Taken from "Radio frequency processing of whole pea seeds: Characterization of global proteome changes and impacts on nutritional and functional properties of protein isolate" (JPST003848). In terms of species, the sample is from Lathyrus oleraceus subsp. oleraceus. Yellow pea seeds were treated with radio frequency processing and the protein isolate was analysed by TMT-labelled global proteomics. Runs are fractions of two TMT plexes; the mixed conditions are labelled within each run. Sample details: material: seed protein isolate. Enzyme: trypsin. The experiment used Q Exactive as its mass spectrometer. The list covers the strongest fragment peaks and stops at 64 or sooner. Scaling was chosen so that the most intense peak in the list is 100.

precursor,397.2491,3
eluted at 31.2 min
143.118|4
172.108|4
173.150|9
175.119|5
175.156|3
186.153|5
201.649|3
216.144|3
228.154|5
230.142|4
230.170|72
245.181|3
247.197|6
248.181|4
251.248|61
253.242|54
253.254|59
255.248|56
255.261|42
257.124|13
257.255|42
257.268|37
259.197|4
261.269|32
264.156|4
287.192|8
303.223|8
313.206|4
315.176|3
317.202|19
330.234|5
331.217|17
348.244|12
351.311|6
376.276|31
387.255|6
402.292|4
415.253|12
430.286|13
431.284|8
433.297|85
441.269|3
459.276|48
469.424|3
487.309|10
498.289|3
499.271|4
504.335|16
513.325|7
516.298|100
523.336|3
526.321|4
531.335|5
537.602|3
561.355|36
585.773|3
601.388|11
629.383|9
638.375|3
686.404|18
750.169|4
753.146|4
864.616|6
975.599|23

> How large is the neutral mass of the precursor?
1188.725 Da, calculated as (m/z − 1.00728) × 3.

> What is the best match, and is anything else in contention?
(tmt)-TQGLGAGK(tmt) (99%)

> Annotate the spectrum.
376.276  y1
433.297  y2
504.335  y3
561.355  y4
331.217  b1
459.276  b2
516.298  b3
629.383  b4
686.404  b5
487.309  y3-NH3
441.269  b2-H2O
498.289  b3-H2O
499.271  b3-NH3
303.223  a1
431.284  a2
601.388  a4
230.170  cleaved tag

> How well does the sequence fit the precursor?
Against the calculated m/z of 397.2483, the error is +1.9 ppm.

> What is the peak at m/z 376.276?
The ion y1 accounts for m/z 376.276: the last residue (K), charge 1+.

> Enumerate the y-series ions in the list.
y1, y2, y3 and y4.

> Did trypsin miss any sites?
None.